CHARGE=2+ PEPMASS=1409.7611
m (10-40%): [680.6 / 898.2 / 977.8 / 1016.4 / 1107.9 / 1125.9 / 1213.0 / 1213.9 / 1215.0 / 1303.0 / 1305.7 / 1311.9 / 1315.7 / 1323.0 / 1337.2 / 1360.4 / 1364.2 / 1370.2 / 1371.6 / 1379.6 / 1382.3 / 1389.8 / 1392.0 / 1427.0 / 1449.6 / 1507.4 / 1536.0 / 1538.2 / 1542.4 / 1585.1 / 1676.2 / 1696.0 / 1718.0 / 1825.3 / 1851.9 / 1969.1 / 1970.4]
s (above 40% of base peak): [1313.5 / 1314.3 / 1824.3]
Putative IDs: {"IEQLILATLPDENGVSPPILTDDNLK": "60%"}
Observed mass: 2817.508 Da
Annotation:
- 1125.9: y10
- 1213.0: y11 +S
- 1311.9: y12 +V
- 1824.3: y17
- 1337.2: b12
- 1107.9: y10-H2O
- 977.8: b9-H2O
- 1676.2: b16-H2O
- 1825.3: y17 isotope

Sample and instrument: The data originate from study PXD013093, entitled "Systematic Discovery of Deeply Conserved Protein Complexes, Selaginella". The material is from Selaginella moellendorffii. The sample: run type: fraction series; material: green tissue; extract: native protein extract, size exclusion chromatography; fraction: SEC fraction 12. Proteins were proteolysed with trypsin. MS instrument: Orbitrap Fusion Lumos. Fragments were measured at unit resolution, so match them within 0.5 m/z.